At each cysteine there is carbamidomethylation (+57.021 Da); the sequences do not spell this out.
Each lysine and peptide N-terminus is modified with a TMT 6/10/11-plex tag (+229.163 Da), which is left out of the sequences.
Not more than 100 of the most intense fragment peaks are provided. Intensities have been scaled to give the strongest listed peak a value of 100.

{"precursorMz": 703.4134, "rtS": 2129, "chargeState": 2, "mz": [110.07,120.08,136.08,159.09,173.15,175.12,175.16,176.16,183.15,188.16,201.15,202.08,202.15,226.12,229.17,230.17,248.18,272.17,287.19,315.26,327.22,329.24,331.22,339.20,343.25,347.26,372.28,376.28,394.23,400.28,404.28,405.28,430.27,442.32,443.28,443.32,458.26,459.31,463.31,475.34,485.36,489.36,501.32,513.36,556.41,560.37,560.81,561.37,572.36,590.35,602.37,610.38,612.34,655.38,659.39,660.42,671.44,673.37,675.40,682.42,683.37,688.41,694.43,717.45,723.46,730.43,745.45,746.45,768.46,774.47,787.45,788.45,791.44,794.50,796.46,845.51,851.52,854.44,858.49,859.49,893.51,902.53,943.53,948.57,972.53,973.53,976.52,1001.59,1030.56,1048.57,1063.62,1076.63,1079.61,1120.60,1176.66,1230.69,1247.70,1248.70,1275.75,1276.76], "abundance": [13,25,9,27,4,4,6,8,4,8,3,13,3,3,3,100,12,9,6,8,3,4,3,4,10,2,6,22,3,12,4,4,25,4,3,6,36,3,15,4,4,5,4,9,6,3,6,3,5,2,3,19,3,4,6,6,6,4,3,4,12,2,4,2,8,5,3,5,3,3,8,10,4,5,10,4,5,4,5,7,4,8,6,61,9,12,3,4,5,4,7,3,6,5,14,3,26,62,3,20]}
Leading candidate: PMPGAIFSK
Reliability: 90%
Other candidates: n/a
Modified residues: only the fixed ones
Share of listed intensity explained: 41%
Bonds covered: 8 of 8
Measured neutral mass: 1404.812 Da
Annotated peaks: 230.17 -> tag ion | 948.57 -> y7 | 458.26 -> b2 | 430.27 -> a2 | 120.08 -> immonium F | 376.28 -> y1 | 610.38 -> y3 | 463.31 -> y2 | 683.37 -> b5 | 796.46 -> b6 | 723.46 -> y4 | 1079.61 -> y8 | 943.53 -> b7 | 1030.56 -> b8 | 851.52 -> y6 | 794.50 -> y5 | 655.38 -> a5 | 339.20 -> int(PGAI) | 226.12 -> int(PGA) | 612.34 -> b4 | 327.22 -> b1

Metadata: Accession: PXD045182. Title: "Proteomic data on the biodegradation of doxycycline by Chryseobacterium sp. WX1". The sample material stems from Chryseobacterium sp. P567. Experimental condition: strain: WX1; material: cells; time: 24 h; medium: doxycycline degradation medium. The protease here was trypsin. Which instrument and fragmentation? Orbitrap Exploris 480 and HCD.